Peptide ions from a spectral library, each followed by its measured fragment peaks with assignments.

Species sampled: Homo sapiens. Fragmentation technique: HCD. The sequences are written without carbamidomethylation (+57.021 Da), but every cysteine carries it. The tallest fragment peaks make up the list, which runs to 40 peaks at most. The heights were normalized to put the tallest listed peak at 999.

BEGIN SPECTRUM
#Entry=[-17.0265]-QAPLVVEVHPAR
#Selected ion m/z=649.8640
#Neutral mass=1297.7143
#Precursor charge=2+
mass/charge    Height         label
110.071        49             Imm-H
129.102        40
136.076        34
155.081        23             a2+
171.149        40
175.119        99             y1+
183.149        229            internal PL-CO
197.092        55
211.144        162            internal PL
229.118        26             internal VE
246.155        28             y2+
252.135        25             a3+
280.129        712            b3+
282.217        86
310.212        110            internal PLV
326.182        59             y3-NH3+
328.186        44             internal VVE
343.208        376            y3+
365.218        365            a4+
366.177        30             internal EVH
393.213        503            b4+
404.227        48             y7++
409.281        22             internal PLVV
437.251        31
453.760        36             y8++
463.240        25             y4-NH3+
464.286        134            a5+
465.244        45             internal VEVH
480.267        303            y4+
492.281        241            b5+
538.325        45             internal PLVVE
558.829        37             y10++
579.336        263            y5+
591.349        80             b6+
690.368        28             y6-H2O+
708.378        587            y6+
790.418        38             y7-NH3+
807.446        999            y7+
906.514        355            y8+
1019.598       100            y9+
END SPECTRUM
Estimated probability: 0.99

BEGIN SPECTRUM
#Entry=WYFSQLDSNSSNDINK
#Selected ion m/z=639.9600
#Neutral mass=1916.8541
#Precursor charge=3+
mass/charge    Height         label
120.081        465            Imm-F
126.055        538
129.103        474            y1-H2O+
136.076        410            Imm-Y
138.055        277
147.113        242            y1+
159.091        398            Imm-W
168.066        165
169.134        249
175.120        219
186.076        244
199.181        264
201.124        221            internal LD-CO
202.083        215            internal SN
204.087        590
216.098        229            internal SQ
217.137        322
226.119        237
229.119        200            internal LD
261.156        615            y2+
305.129        440
322.156        999            a2+
350.150        594            b2+
374.240        203            y3+
497.222        245            b3+
603.308        312            y5+
604.319        183
690.342        669            y6+
695.290        166            b5-NH3+
712.314        268            b5+
768.428        165
777.374        748            y7+
808.398        222
874.400        173            y8-NH3+
891.419        284            y8+
961.427        243            y9-NH3+
978.453        420            y9+
1076.452       244            y10-NH3+
1093.474       206            y10+
1143.656       350
END SPECTRUM
Estimated probability: 0.99